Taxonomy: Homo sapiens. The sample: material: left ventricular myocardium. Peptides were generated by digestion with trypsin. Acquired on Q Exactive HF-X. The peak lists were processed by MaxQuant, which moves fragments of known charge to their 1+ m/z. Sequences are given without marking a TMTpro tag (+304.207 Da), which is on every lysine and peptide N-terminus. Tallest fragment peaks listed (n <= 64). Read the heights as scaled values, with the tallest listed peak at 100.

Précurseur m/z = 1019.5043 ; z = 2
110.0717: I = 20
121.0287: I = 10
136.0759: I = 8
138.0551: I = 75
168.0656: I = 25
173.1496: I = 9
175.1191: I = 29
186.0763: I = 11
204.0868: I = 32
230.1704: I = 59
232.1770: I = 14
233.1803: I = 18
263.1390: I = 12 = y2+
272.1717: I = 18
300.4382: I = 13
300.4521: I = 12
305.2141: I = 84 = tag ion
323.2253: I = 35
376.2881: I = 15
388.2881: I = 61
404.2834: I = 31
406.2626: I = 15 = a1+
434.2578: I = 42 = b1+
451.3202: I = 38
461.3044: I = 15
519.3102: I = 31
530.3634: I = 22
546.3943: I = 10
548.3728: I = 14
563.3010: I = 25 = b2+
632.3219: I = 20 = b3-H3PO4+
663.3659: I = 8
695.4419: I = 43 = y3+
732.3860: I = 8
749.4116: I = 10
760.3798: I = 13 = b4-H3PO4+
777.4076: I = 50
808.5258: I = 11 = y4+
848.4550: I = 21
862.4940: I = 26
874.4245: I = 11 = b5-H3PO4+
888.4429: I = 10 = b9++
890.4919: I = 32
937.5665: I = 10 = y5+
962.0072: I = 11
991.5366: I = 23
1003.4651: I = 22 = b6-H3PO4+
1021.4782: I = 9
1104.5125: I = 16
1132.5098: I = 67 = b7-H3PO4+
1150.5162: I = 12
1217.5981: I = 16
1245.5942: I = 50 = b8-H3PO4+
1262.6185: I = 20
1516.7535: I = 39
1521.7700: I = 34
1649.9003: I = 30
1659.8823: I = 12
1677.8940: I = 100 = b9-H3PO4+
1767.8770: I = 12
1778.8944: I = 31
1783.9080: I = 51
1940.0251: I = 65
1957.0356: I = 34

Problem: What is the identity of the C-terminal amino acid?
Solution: F, that is, phenylalanine.

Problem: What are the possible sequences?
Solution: EES(+79.97)QNEEIKPF (confident)

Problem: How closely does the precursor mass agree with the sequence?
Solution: The m/z calculates to 1019.5049, so the error is -0.6 ppm.

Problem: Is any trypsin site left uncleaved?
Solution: None were missed.